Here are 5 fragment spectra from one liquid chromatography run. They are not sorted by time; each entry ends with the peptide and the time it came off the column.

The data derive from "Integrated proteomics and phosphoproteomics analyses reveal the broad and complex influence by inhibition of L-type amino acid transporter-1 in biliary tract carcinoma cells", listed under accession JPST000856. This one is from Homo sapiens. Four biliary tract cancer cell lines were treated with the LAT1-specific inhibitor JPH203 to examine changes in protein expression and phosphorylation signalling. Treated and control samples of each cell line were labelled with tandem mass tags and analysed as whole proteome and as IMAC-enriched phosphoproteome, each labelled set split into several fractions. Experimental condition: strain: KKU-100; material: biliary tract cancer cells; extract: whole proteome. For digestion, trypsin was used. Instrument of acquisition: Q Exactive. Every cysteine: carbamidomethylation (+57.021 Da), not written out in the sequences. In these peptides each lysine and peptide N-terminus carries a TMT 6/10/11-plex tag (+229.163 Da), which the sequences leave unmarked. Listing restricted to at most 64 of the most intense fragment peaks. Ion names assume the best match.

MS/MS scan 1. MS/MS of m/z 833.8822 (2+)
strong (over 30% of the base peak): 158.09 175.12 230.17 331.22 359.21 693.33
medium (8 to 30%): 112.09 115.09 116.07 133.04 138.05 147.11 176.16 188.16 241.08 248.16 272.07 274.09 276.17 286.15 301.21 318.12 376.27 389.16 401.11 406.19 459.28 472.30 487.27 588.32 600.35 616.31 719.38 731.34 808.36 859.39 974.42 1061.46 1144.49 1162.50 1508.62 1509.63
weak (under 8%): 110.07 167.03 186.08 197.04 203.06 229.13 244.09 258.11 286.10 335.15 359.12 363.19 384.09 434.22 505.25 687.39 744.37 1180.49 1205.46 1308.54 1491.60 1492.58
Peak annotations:
* 175.12 = y1 +R
* 335.15 = y2 +C
* 406.19 = y3 +A
* 505.25 = y4 +V
* 693.33 = y6 +ST
* 808.36 = y7 +D
* 1180.49 = y10 +EQD
* 1308.54 = y11 +Q
* 359.21 = b1 +E
* 487.27 = b2 +Q
* 616.31 = b3 +E
* 744.37 = b4 +Q
* 859.39 = b5 +D
* 974.42 = b6 +D
* 1061.46 = b7 +S
* 1162.50 = b8 +T
* 158.09 = y1-17
* 318.12 = y2-17
* 389.16 = y3-17
* 1144.49 = b8-18
* 331.22 = a1
* 459.28 = a2
* 588.32 = a3
* 244.09 = internal-QD
* 258.11 = internal-QE
* 359.12 = internal-QDD
* 112.09 = immonium R-17
* 133.04 = immonium C(cam)
* 230.17 = cleaved tag
Matches:
1) EQEQDDSTVACR, probability 99%
RT (min): 41.2

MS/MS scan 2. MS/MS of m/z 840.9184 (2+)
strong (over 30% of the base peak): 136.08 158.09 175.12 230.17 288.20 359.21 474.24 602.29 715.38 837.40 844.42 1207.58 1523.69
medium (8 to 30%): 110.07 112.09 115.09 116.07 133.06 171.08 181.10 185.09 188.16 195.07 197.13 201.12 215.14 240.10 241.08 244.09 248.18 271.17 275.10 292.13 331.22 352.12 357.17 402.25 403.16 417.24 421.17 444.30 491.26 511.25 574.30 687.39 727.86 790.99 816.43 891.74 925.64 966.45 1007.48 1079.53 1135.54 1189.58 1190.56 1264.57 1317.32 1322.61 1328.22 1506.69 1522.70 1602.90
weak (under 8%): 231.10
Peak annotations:
* 175.12 = y1 +R
* 288.20 = y2 +L
* 417.24 = y3 +E
* 837.40 = y6 +YQE
* 966.45 = y7 +E
* 1079.53 = y8 +L
* 1207.58 = y9 +Q
* 1322.61 = y10 +D
* 359.21 = b1 +E
* 474.24 = b2 +D
* 602.29 = b3 +Q
* 715.38 = b4 +L
* 844.42 = b5 +E
* 1007.48 = b6 +Y
* 1135.54 = b7 +Q
* 1264.57 = b8 +E
* 158.09 = y1-17
* 271.17 = y2-17
* 1189.58 = y9-18
* 1190.56 = y9-17
* 331.22 = a1
* 574.30 = a3
* 687.39 = a4
* 816.43 = a5
* 244.09 = internal-DQ
* 292.13 = internal-YQ
* 357.17 = internal-DQL
* 403.16 = internal-EYQ-18
* 421.17 = internal-EYQ
* 112.09 = immonium R-17
* 136.08 = immonium Y
* 230.17 = cleaved tag
Matches:
1) EDQLEYQEELR, probability 99%
RT (min): 79.3

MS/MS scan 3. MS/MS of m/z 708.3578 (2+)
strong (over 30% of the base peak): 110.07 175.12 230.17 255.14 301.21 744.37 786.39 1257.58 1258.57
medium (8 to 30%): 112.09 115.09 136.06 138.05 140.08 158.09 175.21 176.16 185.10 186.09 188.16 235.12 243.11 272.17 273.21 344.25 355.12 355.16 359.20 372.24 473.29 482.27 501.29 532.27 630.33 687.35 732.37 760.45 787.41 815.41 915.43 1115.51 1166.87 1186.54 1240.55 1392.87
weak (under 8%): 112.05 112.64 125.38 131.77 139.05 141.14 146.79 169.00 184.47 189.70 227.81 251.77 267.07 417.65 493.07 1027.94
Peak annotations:
* 175.12 = y1 +R
* 272.17 = y2 +P
* 359.20 = y3 +S
* 786.39 = y8
* 915.43 = y9 +E
* 1115.51 = y11 +AE
* 301.21 = b1 +A
* 372.24 = b2 +A
* 501.29 = b3 +E
* 630.33 = b4 +E
* 687.35 = b5 +G
* 744.37 = b6 +G
* 815.41 = b7 +A
* 158.09 = y1-17
* 255.14 = y2-17
* 273.21 = a1
* 344.25 = a2
* 473.29 = a3
* 787.41 = a7
* 186.09 = internal-AN
* 243.11 = internal-NQ
* 112.09 = immonium R-17
* 230.17 = cleaved tag
Matches:
1) AAEEGGANQSPR, probability 99%
RT (min): 34.0

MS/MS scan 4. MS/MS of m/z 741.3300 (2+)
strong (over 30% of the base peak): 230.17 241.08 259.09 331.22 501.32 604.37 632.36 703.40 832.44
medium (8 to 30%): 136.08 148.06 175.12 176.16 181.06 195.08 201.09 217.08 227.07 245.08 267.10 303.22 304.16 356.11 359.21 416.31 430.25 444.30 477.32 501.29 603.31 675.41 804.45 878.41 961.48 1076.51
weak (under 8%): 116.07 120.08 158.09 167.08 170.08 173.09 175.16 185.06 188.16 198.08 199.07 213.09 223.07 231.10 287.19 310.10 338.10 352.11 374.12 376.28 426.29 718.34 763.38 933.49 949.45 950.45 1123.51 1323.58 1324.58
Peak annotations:
* 148.06 = y1 +E
* 331.22 = b1 +T
* 444.30 = b2 +L
* 501.32 = b3 +G
* 632.36 = b4 +M
* 703.40 = b5 +A
* 832.44 = b6 +E
* 961.48 = b7 +E
* 1076.51 = b8 +D
* 259.09 = y2-18
* 426.29 = b2-18
* 303.22 = a1
* 416.31 = a2
* 604.37 = a4
* 675.41 = a5
* 804.45 = a6
* 933.49 = a7
* 173.09 = internal-AE-28
* 201.09 = internal-AE
* 217.08 = internal-ED-28
* 227.07 = internal-ED-18
* 245.08 = internal-ED
* 356.11 = internal-EED-18
* 374.12 = internal-EED
* 230.17 = cleaved tag
Matches:
1) TLGMAEEDEEE, probability 99%
RT (min): 77.0

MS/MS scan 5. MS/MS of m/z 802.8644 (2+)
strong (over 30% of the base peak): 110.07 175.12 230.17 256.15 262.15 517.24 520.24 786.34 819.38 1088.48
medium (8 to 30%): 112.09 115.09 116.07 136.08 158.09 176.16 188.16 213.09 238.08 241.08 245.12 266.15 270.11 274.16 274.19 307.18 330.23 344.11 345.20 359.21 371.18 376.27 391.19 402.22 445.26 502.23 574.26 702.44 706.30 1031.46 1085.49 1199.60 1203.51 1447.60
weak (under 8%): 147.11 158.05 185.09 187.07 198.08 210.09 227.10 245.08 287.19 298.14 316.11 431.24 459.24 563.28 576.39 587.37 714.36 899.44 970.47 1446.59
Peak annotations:
* 175.12 = y1 +R
* 262.15 = y2 +S
* 391.19 = y3 +E
* 520.24 = y4 +E
* 706.30 = y6 +AD
* 819.38 = y7 +I
* 1031.46 = y9 +PD
* 1088.48 = y10 +G
* 1203.51 = y11 +D
* 287.19 = b1 +G
* 402.22 = b2 +D
* 517.24 = b3 +D
* 574.26 = b4 +G
* 786.34 = b6 +PD
* 970.47 = b8 +IA
* 1085.49 = b9 +D
* 158.09 = y1-17
* 245.12 = y2-17
* 502.23 = y4-18
* 185.09 = internal-PD-28
* 187.07 = internal-AD
* 213.09 = internal-PD
* 245.08 = internal-DE
* 270.11 = internal-DGP
* 316.11 = internal-ADE
* 112.09 = immonium R-17
* 230.17 = cleaved tag
Matches:
1) GDDGPDIADEESR, probability 99%
RT (min): 58.1